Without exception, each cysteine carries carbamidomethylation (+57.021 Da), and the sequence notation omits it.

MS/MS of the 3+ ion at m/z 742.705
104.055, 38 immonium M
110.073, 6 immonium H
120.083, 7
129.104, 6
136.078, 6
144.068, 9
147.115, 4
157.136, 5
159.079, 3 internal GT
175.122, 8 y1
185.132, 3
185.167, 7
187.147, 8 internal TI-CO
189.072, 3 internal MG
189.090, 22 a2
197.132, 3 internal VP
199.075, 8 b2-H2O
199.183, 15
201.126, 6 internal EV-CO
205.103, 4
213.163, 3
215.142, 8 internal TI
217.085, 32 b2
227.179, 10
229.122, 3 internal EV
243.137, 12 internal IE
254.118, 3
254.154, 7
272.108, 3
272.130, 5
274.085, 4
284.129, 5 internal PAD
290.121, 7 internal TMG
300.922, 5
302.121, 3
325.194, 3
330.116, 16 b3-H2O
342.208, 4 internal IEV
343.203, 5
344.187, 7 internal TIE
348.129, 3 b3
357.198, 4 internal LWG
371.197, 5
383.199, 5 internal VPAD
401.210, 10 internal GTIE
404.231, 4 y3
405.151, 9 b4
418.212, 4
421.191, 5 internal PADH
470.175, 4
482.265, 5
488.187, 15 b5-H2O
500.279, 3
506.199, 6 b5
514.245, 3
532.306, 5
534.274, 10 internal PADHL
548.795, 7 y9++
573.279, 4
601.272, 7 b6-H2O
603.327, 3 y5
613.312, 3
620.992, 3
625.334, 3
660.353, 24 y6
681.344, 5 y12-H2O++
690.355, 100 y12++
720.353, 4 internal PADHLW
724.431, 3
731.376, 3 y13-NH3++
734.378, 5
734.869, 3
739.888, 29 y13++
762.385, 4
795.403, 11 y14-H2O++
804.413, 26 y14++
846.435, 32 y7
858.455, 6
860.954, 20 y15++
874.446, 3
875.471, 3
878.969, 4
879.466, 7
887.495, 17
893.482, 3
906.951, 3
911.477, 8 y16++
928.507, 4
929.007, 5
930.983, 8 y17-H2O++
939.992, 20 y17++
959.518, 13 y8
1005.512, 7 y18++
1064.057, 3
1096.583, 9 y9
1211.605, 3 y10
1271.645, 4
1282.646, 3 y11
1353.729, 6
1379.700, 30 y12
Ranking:
* DTMGTIEVPADHLWGAQTQR, confident
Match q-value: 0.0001; Protein: Fumarate hydratase class II (fumC, A0A2X0QJE4)

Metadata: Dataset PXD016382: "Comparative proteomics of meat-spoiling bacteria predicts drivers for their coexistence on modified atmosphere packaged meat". Experimental condition: material: bacterial cells; medium: meat simulation medium; time: exponential growth phase. The digestion used trypsin. For these measurements the instrument was Q Exactive HF-X and fragmentation was done by HCD.